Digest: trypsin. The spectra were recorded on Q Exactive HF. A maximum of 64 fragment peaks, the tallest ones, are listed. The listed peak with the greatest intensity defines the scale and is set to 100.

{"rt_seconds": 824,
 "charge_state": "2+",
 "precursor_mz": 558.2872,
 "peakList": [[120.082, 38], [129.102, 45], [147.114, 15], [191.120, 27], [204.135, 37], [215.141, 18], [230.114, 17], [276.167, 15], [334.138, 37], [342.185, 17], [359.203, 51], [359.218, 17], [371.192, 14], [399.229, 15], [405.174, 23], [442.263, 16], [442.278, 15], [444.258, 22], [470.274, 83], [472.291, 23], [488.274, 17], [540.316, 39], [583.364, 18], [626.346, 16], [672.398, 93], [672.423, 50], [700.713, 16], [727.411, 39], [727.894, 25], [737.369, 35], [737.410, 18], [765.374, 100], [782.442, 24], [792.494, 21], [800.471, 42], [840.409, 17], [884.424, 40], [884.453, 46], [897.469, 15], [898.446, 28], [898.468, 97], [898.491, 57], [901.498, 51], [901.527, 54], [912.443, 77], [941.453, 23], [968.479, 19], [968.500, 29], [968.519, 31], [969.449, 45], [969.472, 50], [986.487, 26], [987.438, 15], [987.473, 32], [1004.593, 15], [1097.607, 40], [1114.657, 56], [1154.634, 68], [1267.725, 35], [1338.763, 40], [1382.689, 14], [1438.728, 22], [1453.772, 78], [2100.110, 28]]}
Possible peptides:
1) FADRFGAFGK (very strong)
Modifications: none | Explained intensity: 25% | Cleavages seen: 7 of 9
Marked peaks:
mz,ion
120.082,imm(F)
129.102,y1-H2O
147.114,y1
191.120,a2
204.135,y2
334.138,b3
626.346,y6
765.374,b7
782.442,y7
884.453,a8
897.469,y8
912.443,b8
968.500,y9
969.449,b9